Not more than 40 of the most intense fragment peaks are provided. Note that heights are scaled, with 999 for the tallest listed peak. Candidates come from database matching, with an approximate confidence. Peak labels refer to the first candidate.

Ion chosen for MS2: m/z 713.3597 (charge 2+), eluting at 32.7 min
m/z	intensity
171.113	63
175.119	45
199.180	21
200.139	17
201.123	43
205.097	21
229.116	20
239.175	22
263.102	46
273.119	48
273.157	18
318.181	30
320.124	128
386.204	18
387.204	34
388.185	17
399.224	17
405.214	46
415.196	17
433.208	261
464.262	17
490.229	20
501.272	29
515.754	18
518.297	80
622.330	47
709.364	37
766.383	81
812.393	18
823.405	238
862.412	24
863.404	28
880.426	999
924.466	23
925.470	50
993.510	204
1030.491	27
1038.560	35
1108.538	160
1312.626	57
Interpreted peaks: 175.119: y1 +R; 464.262: y4 +FAA; 622.330: y6 +GT; 709.364: y7 +S; 766.383: y8 +G; 823.405: y9 +G; 880.426: y10 +G; 993.510: y11 +I; 1108.538: y12 +D; 1312.626: y14 +GF; 171.113: b2 +IG; 318.181: b3 +F; 433.208: b4 +D; 862.412: y10-H2O; 863.404: y10-NH3; 415.196: b4-H2O; 405.214: a4; 201.123: DI-CO internal; 205.097: GF internal; 229.116: DI internal; 263.102: FD internal; 320.124: GFD internal
Best match: IGFDIGGGSGTFAAR - high, 99%
Modifications: none
Molecular formula: C63H96N18O20
Theoretical neutral mass: 1424.7048 Da
Mass error: +0.0 ppm
Intensity explained: 84%
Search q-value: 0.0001
Residues whose order the peaks leave open: G10-T11, F12-A14

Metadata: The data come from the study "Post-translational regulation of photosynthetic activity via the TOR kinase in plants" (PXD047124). Biological source: Nicotiana benthamiana. Conditions of this sample: material: leaf; treatment: biotin labelling; extract: streptavidin enrichment of biotinylated proteins. Proteolytic enzyme: trypsin. Precursors were fragmented using HCD; instrument: Q Exactive.